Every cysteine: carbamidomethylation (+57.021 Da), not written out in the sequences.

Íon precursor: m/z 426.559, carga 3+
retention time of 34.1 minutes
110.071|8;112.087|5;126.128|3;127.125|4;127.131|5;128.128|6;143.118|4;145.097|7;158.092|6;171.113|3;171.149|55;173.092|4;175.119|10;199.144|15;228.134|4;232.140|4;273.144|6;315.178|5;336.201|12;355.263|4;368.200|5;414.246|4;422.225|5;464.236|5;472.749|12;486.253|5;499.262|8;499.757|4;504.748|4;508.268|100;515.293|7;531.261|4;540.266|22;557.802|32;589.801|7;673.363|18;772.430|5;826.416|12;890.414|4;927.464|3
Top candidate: VVATGDRTVM(ox)GR (firm)
PTMs: oxidation on M10; Monoisotopic mass: 1276.6558 Da; Bond coverage: 6 of 11; Taxon: Mus musculus; Measured neutral mass: 1276.655 Da; Termini: one end was not made by the enzyme
Peak identities:
175.12 → y1
232.14 → y2
368.20 → y6^2
504.75 → y9^2
540.27 → y10^2
589.80 → y11^2
199.14 → b2
158.09 → y1-NH3
315.18 → y3-CH4SO
414.25 → y4-CH4SO
515.29 → y5-CH4SO
336.20 → y6-CH4SO^2
890.41 → y8-NH3
472.75 → y9-CH4SO^2
508.27 → y10-CH4SO^2
531.26 → y10-H2O^2
557.80 → y11-CH4SO^2
171.15 → a2
112.09 → Imm-R-NH3

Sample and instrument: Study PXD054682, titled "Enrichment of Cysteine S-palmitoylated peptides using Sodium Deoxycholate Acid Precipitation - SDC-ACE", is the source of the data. Species in the dataset: Acyrthosiphon pisum and Mus musculus. Recorded for this sample: material: tissue membrane protein fraction (pooled TMT mix of six tissues); tmt channels: kidney, heart, brain, liver, brown adipose tissue, white adipose tissue (2 replicates each), tissue mixture; extract: SDC-ACE enriched de-palmitoylated peptides; method: TMTpro labelling, high pH RP fractionation, Orbitrap Exploris 480, HCD; fraction: high pH fraction 03. The digesting enzyme was trypsin. Dissociation method: HCD.